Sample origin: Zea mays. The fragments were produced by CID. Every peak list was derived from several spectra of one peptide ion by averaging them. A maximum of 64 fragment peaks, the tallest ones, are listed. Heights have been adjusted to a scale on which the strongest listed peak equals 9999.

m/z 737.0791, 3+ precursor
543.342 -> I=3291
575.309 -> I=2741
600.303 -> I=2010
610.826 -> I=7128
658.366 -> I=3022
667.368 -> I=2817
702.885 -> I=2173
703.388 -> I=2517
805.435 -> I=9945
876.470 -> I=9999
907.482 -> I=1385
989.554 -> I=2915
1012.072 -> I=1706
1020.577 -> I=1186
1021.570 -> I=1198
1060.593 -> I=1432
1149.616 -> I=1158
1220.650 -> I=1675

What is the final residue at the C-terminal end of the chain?
Lysine, symbol K.

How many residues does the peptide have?
21 residues.

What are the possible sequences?
  GEGLSRPPLLEAIAFDPVLSK [very strong]

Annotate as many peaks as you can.
876.470 y8, 805.435 y7, 610.826 b12(2+), 543.342 y5, 658.366 y6, 989.554 y9, 667.368 b13(2+), 575.309 b11(2+), 703.388 b14(2+) 13C, 702.885 b14(2+), 600.303 b6, 1012.072 y19(2+), 1220.650 b12, 1060.593 y10, 907.482 b9, 1021.570 b10 13C, 1020.577 b10, 1149.616 b11